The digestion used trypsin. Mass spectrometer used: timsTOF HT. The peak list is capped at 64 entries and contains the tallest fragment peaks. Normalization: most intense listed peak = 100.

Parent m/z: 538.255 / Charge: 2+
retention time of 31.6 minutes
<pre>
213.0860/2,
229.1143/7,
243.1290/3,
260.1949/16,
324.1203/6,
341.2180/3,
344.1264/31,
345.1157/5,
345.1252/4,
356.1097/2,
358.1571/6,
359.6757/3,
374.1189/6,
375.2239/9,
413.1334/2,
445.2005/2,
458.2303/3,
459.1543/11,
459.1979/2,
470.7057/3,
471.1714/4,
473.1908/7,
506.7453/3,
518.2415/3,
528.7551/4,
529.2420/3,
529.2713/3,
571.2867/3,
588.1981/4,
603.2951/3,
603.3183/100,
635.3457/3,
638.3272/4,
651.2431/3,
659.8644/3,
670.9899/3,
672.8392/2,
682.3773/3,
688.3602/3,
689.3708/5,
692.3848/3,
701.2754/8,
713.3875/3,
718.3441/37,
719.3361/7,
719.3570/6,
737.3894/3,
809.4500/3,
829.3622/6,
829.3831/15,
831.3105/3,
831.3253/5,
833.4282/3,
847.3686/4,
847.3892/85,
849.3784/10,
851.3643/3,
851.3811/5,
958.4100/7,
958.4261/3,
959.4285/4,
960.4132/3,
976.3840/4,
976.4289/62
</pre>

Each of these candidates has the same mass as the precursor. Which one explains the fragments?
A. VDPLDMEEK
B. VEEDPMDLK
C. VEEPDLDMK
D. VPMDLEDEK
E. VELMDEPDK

Best fit: B
Ion matches (b and y): 1 for A, 11 for B, 6 for C, 1 for D and 3 for E.

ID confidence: 99%
Interpreted peaks: y2 +LK at 260.19, y3 +D at 375.22, y5 +PM at 603.32, y6 +D at 718.34, y6^2+ at 359.68, y7 +E at 847.39, y8 +E at 976.43, b2 +VE at 229.11, b3 +E at 358.16, b4 +D at 473.19, b6 +PM at 701.28, y7-H2O at 829.38, y8-H2O at 958.43, parent-H2O^2+ at 529.24, internal-DP at 213.09, internal-DPM at 344.13, internal-EED-H2O at 356.11, internal-EED at 374.12, internal-DPMD at 459.15, internal-EEDP at 471.17